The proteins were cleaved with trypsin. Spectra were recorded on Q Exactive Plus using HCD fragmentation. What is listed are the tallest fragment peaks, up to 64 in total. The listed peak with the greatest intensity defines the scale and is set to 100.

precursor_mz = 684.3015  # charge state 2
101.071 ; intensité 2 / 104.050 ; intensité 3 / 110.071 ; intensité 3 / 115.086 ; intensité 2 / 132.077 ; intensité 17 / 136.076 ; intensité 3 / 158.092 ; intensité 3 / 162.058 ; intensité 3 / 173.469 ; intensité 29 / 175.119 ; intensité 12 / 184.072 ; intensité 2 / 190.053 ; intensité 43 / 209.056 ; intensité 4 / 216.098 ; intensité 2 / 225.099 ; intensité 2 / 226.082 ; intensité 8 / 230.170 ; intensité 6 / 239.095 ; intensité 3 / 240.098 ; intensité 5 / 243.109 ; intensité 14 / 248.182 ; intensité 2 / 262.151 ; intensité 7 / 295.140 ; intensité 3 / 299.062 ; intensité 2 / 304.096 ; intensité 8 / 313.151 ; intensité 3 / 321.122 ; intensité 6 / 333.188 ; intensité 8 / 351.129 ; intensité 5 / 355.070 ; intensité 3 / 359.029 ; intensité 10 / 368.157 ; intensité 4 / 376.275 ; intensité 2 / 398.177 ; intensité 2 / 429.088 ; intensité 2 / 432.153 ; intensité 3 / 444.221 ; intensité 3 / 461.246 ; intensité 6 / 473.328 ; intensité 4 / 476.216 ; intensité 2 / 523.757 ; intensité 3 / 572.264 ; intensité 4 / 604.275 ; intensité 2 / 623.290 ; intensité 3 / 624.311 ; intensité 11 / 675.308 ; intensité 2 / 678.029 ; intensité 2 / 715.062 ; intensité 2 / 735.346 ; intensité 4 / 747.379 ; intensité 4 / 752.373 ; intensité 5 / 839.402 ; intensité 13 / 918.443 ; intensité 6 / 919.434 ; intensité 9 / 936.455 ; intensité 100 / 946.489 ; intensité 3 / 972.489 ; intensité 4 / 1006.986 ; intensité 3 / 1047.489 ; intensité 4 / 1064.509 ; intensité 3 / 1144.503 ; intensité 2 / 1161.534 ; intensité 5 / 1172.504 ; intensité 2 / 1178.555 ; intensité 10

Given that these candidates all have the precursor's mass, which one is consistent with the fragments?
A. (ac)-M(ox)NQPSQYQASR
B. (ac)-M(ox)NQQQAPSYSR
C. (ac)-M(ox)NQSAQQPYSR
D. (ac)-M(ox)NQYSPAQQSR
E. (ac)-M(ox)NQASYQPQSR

A: (ac)-M(ox)NQPSQYQASR.

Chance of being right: 99%
Peak labels: 936.455 y8; 190.053 b1; 243.109 NQ internal; 839.402 y7; 175.119 y1; 624.311 y5; 1178.555 y10; 919.434 y8-NH3; 304.096 b2; 333.188 y3; 262.151 y2; 918.443 y8-H2O; 461.246 y4; 752.373 y6; 240.098 b2-CH4SO; 1161.534 y10-NH3; 1047.489 y9-NH3; 368.157 b3-CH4SO; 735.346 y6-NH3; 1064.509 y9; 523.757 y9-H2O++; 313.151 QPS internal; 162.058 a1; 136.076 immonium Y; 432.153 b3; 295.140 QPS-H2O internal; 158.092 y1-NH3; 444.221 y4-NH3; 101.071 immonium Q; 476.216 PSQY internal; 604.275 PSQYQ internal; 675.308 PSQYQA internal; 216.098 SQ internal